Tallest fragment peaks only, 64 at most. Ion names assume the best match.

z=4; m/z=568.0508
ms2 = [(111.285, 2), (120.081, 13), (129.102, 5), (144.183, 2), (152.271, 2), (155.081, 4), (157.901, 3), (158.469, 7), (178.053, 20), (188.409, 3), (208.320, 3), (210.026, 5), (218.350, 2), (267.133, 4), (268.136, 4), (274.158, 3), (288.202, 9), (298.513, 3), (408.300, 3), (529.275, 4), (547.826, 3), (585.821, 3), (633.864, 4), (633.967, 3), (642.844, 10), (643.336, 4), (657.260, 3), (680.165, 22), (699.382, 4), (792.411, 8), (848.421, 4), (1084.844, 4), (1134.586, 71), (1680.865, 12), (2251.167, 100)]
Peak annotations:
m/z 529.275: y9^2
m/z 585.821: y10^2 +I
m/z 642.844: y11^2 +N
m/z 699.382: y12^2 +L
m/z 792.411: y14^2 +GE
m/z 1680.865: y15 +P
m/z 120.081: imm(F)
Leading candidate: QAFNKPGELNIDRVNAQQAR, probability 90%
PTMs: none
Formula: C96H157N33O31
Matched intensity: 15%
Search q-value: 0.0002
Species: Escherichia coli
Observed mass: 2268.174 Da
Residues the ladder does not order: Q1-K5, G7-E8, D12-R20

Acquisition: Taxon: Escherichia coli. The sample: strain: chi1488 (minicell-producing); material: minicells (cell poles); extract: anti-GFP pull-down of MS2-GFP-bound RNA, on-bead tryptic digest. Protease used: trypsin. Run on Q Exactive Plus. Peaks come from MaxQuant's processed lists, in which most multiply charged fragments are given as 1+.